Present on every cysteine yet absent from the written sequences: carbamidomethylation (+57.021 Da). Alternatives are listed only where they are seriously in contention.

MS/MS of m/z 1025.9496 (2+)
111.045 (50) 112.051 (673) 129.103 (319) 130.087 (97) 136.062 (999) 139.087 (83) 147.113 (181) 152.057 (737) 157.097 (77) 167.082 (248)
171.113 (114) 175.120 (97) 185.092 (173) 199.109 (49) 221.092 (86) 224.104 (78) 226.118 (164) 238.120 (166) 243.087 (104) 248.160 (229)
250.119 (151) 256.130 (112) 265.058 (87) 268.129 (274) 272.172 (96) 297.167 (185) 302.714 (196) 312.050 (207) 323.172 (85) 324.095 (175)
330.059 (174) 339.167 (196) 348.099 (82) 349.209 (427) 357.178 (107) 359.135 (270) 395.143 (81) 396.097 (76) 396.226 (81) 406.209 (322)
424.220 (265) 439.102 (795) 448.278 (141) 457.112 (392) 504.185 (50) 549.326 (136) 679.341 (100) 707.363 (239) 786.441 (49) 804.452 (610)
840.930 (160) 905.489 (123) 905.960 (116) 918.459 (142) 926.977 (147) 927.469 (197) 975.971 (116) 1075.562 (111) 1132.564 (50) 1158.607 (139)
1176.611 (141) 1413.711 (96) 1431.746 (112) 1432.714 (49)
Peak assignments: 804.452 (y8), 349.209 (y3), 129.103 (a2), 424.220 (b5-H3PO4), 248.160 (y2), 147.113 (y1), 324.095 (b3), 238.120 (internal-PSA-H2O), 226.118 (b3-H3PO4), 448.278 (y4), 1176.611 (y12-H3PO4), 549.326 (y5), 905.489 (y9), 256.130 (internal-PSA), 1431.746 (y15-H3PO4), 1075.562 (y11-H3PO4), 357.178 (internal-TPSA), 679.341 (b8-H3PO4), 130.087 (y1-NH3), 323.172 (b4-H3PO4), 139.087 (b2-H2O), 157.097 (b2), 504.185 (b5-H2O), 786.441 (y8-H2O)
Proposed peptide: GVS[Phospho]PTPSATS[Phospho]TTPSATVTTK (55%) or GVS[Phospho]PTPSAT[Phospho]STTPSATVTTK (25%) or GVS[Phospho]PTPSATST[Phospho]TPSATVTTK (10%)

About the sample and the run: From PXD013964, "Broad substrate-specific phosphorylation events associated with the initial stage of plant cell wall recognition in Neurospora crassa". The specimen is from Neurospora crassa. Sample conditions: strain: FGSC 2489; genotype: wild type; medium: Vogel's salts, pre-grown on 2% sucrose; treatment: D-galacturonic acid + L-rhamnose; dose: 1 mM each; time: 2 minute; extract: IMAC phosphopeptide enrichment. Source instrument: Q Exactive.